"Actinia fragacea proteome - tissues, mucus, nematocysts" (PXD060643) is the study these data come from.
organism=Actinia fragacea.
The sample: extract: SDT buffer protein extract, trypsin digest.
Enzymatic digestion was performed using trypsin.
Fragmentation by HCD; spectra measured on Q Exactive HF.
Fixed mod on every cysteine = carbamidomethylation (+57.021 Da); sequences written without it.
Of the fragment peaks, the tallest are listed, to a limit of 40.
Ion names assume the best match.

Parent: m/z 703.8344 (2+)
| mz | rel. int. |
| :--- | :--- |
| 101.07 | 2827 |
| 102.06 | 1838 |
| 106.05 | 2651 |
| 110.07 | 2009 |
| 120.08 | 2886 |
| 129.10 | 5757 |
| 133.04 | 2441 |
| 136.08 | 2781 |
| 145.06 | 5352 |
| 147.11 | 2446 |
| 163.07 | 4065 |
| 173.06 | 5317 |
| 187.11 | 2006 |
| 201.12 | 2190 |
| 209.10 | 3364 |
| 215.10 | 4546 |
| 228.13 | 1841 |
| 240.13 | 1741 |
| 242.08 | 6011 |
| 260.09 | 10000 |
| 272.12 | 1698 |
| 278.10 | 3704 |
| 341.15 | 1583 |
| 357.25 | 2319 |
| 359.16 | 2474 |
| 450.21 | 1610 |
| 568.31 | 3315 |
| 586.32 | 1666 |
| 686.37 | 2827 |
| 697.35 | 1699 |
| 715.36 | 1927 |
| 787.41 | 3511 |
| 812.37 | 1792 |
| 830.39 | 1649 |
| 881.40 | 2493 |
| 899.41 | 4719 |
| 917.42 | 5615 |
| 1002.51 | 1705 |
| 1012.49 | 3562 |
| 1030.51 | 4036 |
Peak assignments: {"106.05": "y1", "163.07": "y2", "278.10": "y3", "586.32": "b5", "715.36": "b6", "830.39": "b7", "917.42": "b8", "1030.51": "b9", "145.06": "y2-H2O", "260.09": "y3-H2O", "359.16": "y4-H2O", "568.31": "b5-H2O", "697.35": "b6-H2O", "812.37": "b7-H2O", "899.41": "b8-H2O", "450.21": "b8-H2O++", "1012.49": "b9-H2O", "102.06": "a1", "1002.51": "a9", "173.06": "internal DG", "187.11": "internal VD-CO", "201.12": "internal SI", "215.10": "internal VD", "272.12": "internal VDG", "101.07": "Q immonium"}
Suggested sequence: ESQKLEDSIVDGS [firm, 99%]
Formula: C57H95N15O26; Theoretical neutral mass: 1405.6573 Da; Bond coverage: 8 of 12; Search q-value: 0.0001; Source protein: Rootletin-like isoform X1 (LOC116290534, A0A6P8HCS5); Position in protein: 2104-2116; Observed mass: 1405.654 Da